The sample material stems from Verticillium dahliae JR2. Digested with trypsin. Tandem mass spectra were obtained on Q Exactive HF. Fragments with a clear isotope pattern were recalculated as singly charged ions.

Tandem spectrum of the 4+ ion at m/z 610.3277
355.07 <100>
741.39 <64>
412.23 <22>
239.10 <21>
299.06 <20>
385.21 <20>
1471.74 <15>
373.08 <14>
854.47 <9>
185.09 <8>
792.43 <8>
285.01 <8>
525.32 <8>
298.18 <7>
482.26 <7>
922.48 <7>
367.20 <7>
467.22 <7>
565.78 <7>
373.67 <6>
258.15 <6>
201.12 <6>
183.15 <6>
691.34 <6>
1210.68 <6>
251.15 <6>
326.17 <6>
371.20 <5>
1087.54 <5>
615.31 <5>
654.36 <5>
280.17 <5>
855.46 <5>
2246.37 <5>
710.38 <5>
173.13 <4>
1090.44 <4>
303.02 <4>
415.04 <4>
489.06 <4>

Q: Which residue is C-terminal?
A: Lysine, i.e. K.

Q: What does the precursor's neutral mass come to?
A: In daltons, 2437.282, from (m/z − 1.00728) × 4.

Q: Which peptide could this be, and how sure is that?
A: PSLSPIDAPDHVLELLSELHQK (confident, 99%)

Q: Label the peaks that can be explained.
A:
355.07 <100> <unassigned>
741.39 <64> <y6>
412.23 <22> <y3>
239.10 <21> <unassigned>
299.06 <20> <unassigned>
385.21 <20> <b4>
1471.74 <15> <b14>
373.08 <14> <unassigned>
854.47 <9> <y7>
185.09 <8> <b2>
792.43 <8> <unassigned>
285.01 <8> <unassigned>
525.32 <8> <y4>
298.18 <7> <b3>
482.26 <7> <b5>
922.48 <7> <y16(2+)>
367.20 <7> <b4-H2O>
467.22 <7> <SELH internal>
565.78 <7> <b11(2+)>
373.67 <6> <unassigned>
258.15 <6> <y2-NH3>
201.12 <6> <SL internal>
183.15 <6> <unassigned>
691.34 <6> <PDHVLE internal>
1210.68 <6> <unassigned>
251.15 <6> <LH internal>
326.17 <6> <PID internal>
371.20 <5> <y6(2+)>
1087.54 <5> <unassigned>
615.31 <5> <b12(2+)>
654.36 <5> <y5>
280.17 <5> <b3-H2O>
855.46 <5> <unassigned>
2246.37 <5> <unassigned>
710.38 <5> <b7>
173.13 <4> <SL-CO internal>
1090.44 <4> <unassigned>
303.02 <4> <unassigned>
415.04 <4> <unassigned>
489.06 <4> <unassigned>

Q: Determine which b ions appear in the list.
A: b2, b3, b4, b5, b7, b11, b12 and b14.

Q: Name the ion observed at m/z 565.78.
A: m/z 565.78 represents b11(2+), namely the first 11 residues (PSLSPIDAPDH), charge 2+.

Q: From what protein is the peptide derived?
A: Uncharacterized protein (BJF96_g1309, A0A2J8FTV1), residues 2 to 23.

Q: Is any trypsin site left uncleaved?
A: No site was missed.